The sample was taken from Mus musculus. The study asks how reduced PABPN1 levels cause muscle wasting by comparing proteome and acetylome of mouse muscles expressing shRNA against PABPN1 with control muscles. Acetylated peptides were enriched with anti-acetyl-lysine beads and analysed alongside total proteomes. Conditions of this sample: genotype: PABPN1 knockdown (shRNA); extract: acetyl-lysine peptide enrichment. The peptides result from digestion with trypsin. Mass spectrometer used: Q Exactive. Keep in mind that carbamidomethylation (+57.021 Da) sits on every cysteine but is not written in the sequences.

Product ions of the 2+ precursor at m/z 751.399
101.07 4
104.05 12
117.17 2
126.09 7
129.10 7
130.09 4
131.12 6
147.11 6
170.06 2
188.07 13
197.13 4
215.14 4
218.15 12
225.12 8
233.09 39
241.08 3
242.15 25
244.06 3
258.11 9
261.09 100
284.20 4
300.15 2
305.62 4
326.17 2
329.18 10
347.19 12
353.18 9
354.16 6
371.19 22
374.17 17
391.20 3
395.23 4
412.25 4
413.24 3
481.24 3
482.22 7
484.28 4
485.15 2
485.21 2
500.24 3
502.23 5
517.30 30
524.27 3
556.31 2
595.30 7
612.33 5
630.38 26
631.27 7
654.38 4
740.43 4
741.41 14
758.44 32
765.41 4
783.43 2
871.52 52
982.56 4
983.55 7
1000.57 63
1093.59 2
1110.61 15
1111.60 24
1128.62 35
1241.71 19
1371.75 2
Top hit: MELQEIQLK[Acetyl]EAK
Match confidence: 50%
Next best: MEIQEIQLK[Acetyl]EAK (confidence 50%)
Labelled peaks, taking the likeliest candidate:
imm. Q 101.07
imm. M 104.05
imm. K(ac)-NH3 126.09
y1-H2O 129.10
y1-NH3 130.09
y1 147.11
y2 218.15
a2 233.09
internal LQ 242.15
internal QE 258.11
b2 261.09
internal LK[Acetyl] 284.20
internal K[Acetyl]E 300.15
y3-H2O 329.18
y3 347.19
internal ELQ-H2O 353.18
internal ELQ 371.19
b3 374.17
internal LK[Acetyl]E-H2O 395.23
internal QLK[Acetyl] 412.25
internal LK[Acetyl]E 413.24
internal LQEI 484.28
b4-NH3 485.21
internal ELQE 500.24
b4 502.23
y4 517.30
y5 630.38
b5 631.27
y6-H2O 740.43
y6-NH3 741.41
y6 758.44
y7 871.52
y8-H2O 982.56
y8 1000.57
y9-H2O 1110.61
y9-NH3 1111.60
y9 1128.62
y10 1241.71